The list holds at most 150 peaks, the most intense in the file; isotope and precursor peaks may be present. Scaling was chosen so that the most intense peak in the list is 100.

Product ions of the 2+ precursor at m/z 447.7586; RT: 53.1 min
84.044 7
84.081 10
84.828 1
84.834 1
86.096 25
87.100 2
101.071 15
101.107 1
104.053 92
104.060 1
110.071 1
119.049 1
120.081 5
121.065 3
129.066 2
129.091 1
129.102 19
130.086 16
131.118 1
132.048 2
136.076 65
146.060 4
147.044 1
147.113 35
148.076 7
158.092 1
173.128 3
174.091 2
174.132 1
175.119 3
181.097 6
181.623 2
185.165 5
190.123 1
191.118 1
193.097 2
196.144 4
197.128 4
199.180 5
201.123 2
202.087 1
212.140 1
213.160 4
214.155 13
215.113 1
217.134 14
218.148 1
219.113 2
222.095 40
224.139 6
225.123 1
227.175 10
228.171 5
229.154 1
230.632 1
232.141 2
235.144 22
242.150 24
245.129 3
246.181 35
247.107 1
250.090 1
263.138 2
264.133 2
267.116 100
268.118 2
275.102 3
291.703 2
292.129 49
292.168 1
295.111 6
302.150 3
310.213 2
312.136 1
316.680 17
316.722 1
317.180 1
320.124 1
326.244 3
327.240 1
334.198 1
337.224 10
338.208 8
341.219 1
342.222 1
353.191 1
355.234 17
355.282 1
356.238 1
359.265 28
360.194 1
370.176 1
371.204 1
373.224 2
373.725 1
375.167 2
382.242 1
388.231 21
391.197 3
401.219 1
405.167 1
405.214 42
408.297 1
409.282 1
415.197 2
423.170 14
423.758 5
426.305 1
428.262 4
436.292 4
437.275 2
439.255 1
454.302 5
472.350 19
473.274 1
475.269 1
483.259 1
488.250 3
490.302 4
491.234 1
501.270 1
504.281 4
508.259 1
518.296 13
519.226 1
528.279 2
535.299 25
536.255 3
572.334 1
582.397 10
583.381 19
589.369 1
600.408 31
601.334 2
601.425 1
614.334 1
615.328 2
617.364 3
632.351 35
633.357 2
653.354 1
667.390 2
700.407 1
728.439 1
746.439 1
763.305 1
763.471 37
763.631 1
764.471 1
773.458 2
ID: MYQIIVK - 99%
Modified residues: none; Theoretical neutral mass: 893.5045 Da; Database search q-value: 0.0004; Measured neutral mass: 893.503 Da
Marked peaks: {"84.04": "immonium Q-NH3", "84.08": "immonium K-NH3", "86.10": "immonium L/I", "87.10": "immonium L/I iso1", "101.07": "immonium Q", "101.11": "immonium K", "104.05": "immonium M", "129.10": "y1-H2O", "130.09": "y1-NH3", "136.08": "immonium Y", "147.11": "y1", "185.17": "internal IV-CO", "199.18": "internal II-CO", "213.16": "internal IV", "214.16": "internal QI-CO", "227.18": "internal II", "228.17": "y2-H2O", "229.15": "y2-NH3", "242.15": "internal QI", "246.18": "y2", "264.13": "internal YQ-CO", "267.12": "a2", "268.12": "a2 iso1", "292.13": "internal YQ", "295.11": "b2", "326.24": "internal IIV", "355.23": "internal QII", "356.24": "internal QII iso1", "359.27": "y3", "382.24": "y6(2+)", "405.21": "internal YQI", "423.17": "b3", "454.30": "internal QIIV", "472.35": "y4", "508.26": "a4", "518.30": "internal YQII", "519.23": "b4-NH3", "536.26": "b4", "583.38": "y5-NH3", "600.41": "y5", "746.44": "y6-NH3", "763.47": "y6", "764.47": "y6 iso1"}

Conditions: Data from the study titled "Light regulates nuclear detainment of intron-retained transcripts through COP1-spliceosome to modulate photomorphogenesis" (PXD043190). Material from Arabidopsis thaliana was analysed. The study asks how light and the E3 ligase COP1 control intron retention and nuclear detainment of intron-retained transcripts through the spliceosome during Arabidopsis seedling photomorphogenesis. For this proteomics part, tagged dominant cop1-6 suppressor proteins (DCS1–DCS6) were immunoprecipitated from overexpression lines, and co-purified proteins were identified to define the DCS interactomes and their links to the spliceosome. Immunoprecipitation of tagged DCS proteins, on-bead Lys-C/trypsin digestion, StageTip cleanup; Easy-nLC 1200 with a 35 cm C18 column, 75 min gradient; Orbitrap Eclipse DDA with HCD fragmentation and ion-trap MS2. Proteolysis: trypsin. Fragmentation type: HCD.